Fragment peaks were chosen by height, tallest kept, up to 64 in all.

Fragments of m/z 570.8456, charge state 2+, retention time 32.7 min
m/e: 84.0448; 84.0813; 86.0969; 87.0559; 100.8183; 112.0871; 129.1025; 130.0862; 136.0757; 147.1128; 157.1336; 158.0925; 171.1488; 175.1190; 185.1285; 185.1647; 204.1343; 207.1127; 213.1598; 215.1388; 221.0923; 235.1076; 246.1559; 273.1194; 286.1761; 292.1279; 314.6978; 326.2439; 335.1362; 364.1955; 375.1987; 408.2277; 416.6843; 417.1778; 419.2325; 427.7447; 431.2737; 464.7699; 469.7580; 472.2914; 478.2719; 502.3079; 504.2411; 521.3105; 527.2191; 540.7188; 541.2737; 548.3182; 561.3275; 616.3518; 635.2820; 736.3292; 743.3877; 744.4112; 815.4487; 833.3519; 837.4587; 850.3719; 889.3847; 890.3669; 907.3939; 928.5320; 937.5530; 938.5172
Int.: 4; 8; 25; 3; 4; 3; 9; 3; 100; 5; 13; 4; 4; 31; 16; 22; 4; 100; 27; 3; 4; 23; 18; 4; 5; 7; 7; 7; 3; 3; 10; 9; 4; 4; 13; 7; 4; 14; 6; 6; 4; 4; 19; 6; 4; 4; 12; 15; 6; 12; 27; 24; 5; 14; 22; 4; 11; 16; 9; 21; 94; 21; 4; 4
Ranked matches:
* VLLAQNAAGKR, 99%
Chemical formula: C49H89N17O14
Explained intensity: 27%
Protein match: ThiJ/PfpI family protein (thiJ, D8DTD7)
Precursor neutral mass: 1139.677 Da
Identified fragments: y1 (175.1190), b2 (213.1598), immonium L/I (86.0969), a2 (185.1647), y8 (815.4487), y9 (928.5320), y9^2 (464.7699), y7 (744.4112), y6 (616.3518), y8^2 (408.2277), immonium K-NH3 (84.0813), b3 (326.2439), y10^2 (521.3105), y5 (502.3079), y1-NH3 (158.0925), y4 (431.2737), immonium Q-NH3 (84.0448), y7-NH3^2 (364.1955), immonium R-NH3 (112.0871), immonium N (87.0559)
Further peaks fit a co-eluting peptide: AYGNTMEEAR (2+), giving b2 (235.1076), y2 (246.1559), b3 (292.1279), y3 (375.1987), y4 (504.2411), y5 (635.2820), y6 (736.3292), y7 (850.3719), y8 (907.3939)

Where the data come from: The sample originates from Segatella baroniae B14. Recorded for this sample: strain: B14; material: cells; medium: M2-B. The protease here was trypsin. Precursors were fragmented using HCD; instrument: Q Exactive HF.